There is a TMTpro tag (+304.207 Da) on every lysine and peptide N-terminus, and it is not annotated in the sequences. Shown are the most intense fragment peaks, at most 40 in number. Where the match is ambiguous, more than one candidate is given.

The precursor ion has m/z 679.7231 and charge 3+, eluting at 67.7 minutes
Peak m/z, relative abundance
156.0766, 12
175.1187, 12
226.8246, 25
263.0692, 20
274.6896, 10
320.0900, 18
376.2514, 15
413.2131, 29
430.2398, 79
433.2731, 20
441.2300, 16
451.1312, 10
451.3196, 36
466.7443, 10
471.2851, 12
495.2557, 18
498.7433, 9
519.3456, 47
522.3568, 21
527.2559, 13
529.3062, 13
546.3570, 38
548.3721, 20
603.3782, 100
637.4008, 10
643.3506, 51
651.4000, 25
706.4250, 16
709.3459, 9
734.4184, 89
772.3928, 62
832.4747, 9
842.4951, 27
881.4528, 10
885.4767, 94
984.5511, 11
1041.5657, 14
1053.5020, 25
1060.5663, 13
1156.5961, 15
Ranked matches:
1. TLPPEVM(+15.99)ANIEAK (90%)
PTMs: oxidation on M7 | Precursor error: +0.1 ppm | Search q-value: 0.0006 | Precursor neutral mass: 2036.147 Da | Residues the ladder does not order: T1-L2, P3-E5, V6-I10
Ions assigned: b2 at 519.35 | y1 at 451.32 | b5 at 842.50 | y3 at 651.40 | y2 at 522.36
Another precursor seems to contribute: AGLGMM(+15.99)DGVLENVPSAR, charge 3, m/z 679.69; its peaks: y1 at 175.12 | y4 at 430.24 | b2 at 433.27 | y5 at 529.31 | b3 at 546.36 | b4 at 603.38 | y6 at 643.35 | b5 at 734.42 | y7 at 772.39 | b6 at 881.45 | y8 at 885.48 | y9 at 984.55 | y10 at 1041.57 | b8 at 1053.50 | y11 at 1156.60

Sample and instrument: Digestion enzyme: trypsin. MS used: Orbitrap Fusion Lumos.